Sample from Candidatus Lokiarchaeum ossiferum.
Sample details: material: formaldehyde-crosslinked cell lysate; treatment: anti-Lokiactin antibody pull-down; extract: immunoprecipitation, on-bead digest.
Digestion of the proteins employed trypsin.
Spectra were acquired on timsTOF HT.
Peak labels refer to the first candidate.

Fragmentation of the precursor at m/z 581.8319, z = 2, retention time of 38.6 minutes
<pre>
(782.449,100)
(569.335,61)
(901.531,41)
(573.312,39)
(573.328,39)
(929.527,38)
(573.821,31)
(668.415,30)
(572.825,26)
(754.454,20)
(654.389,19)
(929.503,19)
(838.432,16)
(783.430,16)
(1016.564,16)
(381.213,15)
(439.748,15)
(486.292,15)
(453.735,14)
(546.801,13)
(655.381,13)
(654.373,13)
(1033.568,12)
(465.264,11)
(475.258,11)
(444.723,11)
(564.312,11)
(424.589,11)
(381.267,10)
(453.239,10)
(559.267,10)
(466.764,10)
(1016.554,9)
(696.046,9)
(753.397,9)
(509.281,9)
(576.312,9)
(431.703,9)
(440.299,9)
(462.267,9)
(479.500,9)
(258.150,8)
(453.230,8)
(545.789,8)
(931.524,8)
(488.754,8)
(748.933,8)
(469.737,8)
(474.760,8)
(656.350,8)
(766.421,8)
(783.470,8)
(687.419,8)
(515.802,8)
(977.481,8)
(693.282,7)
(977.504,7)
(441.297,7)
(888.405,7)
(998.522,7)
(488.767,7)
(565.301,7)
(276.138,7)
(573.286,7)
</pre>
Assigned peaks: {"381.21": "y3 +FSK", "440.30": "b4", "569.34": "b5 +E", "668.42": "b6 +V", "782.45": "b7 +N", "929.53": "b8 +F", "465.26": "b8^2", "1016.55": "b9 +S", "576.31": "y5-18", "931.52": "y8-18", "466.76": "y8-17^2", "998.52": "b9-18", "754.45": "a7", "901.53": "a8", "572.83": "parent-18^2", "573.31": "parent-17^2"}
Proposed peptide: RGILEVNFSK (almost certain)
Matched intensity: 45%
Bond coverage: 6 of 9
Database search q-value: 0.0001
Protein match: SHSP domain-containing protein (NEF87_001540, A0ABY6HP02)
Location: 114-123
Residues the ladder does not order: R1-L4